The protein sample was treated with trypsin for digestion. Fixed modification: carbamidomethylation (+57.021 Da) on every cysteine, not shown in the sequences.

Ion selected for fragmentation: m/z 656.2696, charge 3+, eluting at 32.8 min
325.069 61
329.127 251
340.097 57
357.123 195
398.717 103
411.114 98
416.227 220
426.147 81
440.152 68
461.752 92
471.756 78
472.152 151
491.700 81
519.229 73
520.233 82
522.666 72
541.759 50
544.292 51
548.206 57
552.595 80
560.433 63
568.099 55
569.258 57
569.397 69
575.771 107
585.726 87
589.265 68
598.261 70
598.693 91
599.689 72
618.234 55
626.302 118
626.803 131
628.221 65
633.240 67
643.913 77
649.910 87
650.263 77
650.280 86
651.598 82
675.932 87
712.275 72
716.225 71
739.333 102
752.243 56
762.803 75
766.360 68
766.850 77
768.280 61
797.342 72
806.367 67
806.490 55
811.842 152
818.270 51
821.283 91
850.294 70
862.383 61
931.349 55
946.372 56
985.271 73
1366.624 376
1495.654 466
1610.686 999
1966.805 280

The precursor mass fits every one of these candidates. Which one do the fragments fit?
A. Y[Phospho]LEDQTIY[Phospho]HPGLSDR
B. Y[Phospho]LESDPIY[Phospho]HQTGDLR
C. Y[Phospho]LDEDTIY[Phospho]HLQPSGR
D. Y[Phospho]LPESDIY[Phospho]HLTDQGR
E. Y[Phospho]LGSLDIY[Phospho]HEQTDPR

C: Y[Phospho]LDEDTIY[Phospho]HLQPSGR. Compare the matched b and y ions: 5 for A, 3 for B, 13 for C, 3 for D and 3 for E.

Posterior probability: 0.99
Annotation: 329.127 is a2; 357.123 is b2; 416.227 is y4; 472.152 is b3; 519.229 is y8²⁺; 544.292 is y5; 575.771 is y9²⁺; 626.302 is y10²⁺; 626.803 is y10²⁺ 13C; 650.263 is prec-H2O³⁺; 712.275 is b10²⁺; 716.225 is b5; 739.333 is y12-H2O²⁺; 797.342 is y13-NH3²⁺; 862.383 is y14²⁺; 1366.624 is y11; 1495.654 is y12; 1610.686 is y13; 1966.805 is prec